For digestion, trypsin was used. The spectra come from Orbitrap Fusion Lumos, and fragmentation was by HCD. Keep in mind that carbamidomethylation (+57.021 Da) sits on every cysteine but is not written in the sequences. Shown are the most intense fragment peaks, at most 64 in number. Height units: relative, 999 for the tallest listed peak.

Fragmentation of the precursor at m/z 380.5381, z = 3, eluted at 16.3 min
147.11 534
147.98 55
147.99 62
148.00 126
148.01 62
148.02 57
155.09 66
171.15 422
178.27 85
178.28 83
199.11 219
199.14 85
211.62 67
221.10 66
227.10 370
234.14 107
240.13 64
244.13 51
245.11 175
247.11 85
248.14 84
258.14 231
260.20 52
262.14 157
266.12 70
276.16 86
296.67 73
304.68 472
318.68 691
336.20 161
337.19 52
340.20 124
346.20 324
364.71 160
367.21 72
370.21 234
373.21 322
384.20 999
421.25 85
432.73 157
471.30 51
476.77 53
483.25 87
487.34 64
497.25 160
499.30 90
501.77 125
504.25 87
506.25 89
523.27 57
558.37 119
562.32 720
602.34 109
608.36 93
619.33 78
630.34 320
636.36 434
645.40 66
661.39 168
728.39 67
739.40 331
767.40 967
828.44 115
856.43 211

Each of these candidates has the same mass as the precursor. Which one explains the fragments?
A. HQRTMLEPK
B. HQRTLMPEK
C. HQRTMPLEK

HQRTLMPEK (B).

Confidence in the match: firm
Identified fragments:
y1+: 147.11
internal PE-CO: 199.11
b3++: 211.62
internal PE: 227.10
y6+++: 240.13
y2-H2O+: 258.14
b4++: 262.14
b2+: 266.12
y2+: 276.16
b5++: 318.68
y3+: 373.21
b6++: 384.20
b7++: 432.73
b8++: 497.25
internal QRTL: 499.30
y8++: 501.77
y4+: 504.25
b4-NH3+: 506.25
b4+: 523.27
a5+: 608.36
b5-NH3+: 619.33
b5+: 636.36
a6+: 739.40
b6+: 767.40